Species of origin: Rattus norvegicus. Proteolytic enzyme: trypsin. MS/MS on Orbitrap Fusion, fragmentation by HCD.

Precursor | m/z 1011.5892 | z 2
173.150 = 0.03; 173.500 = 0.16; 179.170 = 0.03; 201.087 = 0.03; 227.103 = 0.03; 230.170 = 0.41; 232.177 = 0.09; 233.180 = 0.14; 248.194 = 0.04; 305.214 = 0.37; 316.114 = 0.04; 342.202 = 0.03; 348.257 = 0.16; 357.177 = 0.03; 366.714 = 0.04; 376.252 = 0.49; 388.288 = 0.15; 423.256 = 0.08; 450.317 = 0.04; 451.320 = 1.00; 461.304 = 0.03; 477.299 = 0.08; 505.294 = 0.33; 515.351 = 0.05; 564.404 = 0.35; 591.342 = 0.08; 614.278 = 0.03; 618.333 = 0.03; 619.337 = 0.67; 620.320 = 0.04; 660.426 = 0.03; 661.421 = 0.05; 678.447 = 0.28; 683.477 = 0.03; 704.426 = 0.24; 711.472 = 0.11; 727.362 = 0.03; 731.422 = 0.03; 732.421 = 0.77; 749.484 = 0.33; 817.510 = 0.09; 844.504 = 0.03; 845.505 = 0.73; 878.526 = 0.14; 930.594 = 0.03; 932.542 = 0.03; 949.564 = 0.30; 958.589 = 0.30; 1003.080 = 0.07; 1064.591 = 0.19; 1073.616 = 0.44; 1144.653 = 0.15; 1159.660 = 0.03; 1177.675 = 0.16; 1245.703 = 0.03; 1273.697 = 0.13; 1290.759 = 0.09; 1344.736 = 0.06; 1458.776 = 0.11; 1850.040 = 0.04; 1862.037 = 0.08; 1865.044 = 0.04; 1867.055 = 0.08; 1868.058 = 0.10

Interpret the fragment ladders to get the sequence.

The uncharged mass of the precursor at m/z 1011.5892 (2+) is 2021.164 Da.

y series read C-terminus first; origin at water plus a proton (19.018):
y1 451.320: +432.302 = K(+304.21)
y2 564.404: +113.084 = L/I
y3 678.447: +114.043 = N
y4 749.484: +71.037 = A
y5 878.526: +129.042 = E
y6 949.564: +71.038 = A
y7 1064.591: +115.027 = D
y8 1177.675: +113.084 = L/I
y9 1290.759: +113.084 = L/I
What is left from the last y ion to MH+: 731.41 = unidentified residues

Starting from a proton (1.007), the b series reads from the N-terminus:
b1 376.252: +375.245 = A with the terminal +304.21
b2 505.294: +129.042 = E
b3 619.337: +114.043 = N
b4 732.421: +113.084 = L/I
b5 845.505: +113.084 = L/I
b6 958.589: +113.084 = L/I
b7 1073.616: +115.027 = D
b8 1144.653: +71.037 = A
b9 1273.697: +129.044 = E
b10 1344.736: +71.039 = A
b11 1458.776: +114.040 = N
The last b ion falls 545.38 short of MH+ minus water, which corresponds to a mass that would fit K(+304.21) + L/I

This spectrum was matched to [+304.2071]-AENLLLDAEANIK[+304.2071], which has a computed mass of 2021.165 Da. The ladders do not distinguish L from I.

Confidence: high
Fragment ions:
y1: 451.320
b4: 732.421
b5: 845.505
b3: 619.337
b1: 376.252
b7: 1073.616
tag ion: 305.214
y2: 564.404
y4: 749.484
b2: 505.294
y6: 949.564
b6: 958.589
y3: 678.447
a4: 704.426
y7: 1064.591
a1: 348.257
y8: 1177.675
b8: 1144.653
y5: 878.526
b9: 1273.697
b11: 1458.776
a5: 817.510
y9: 1290.759
a3: 591.342
a2: 477.299
precursor-17(2+): 1003.080
b10: 1344.736
y3-17: 661.421
int DAE: 316.114
a6: 930.594
int ENL: 357.177
a9: 1245.703
y6-17: 932.542
int AE: 201.087
y8-18: 1159.660
int LLD: 342.202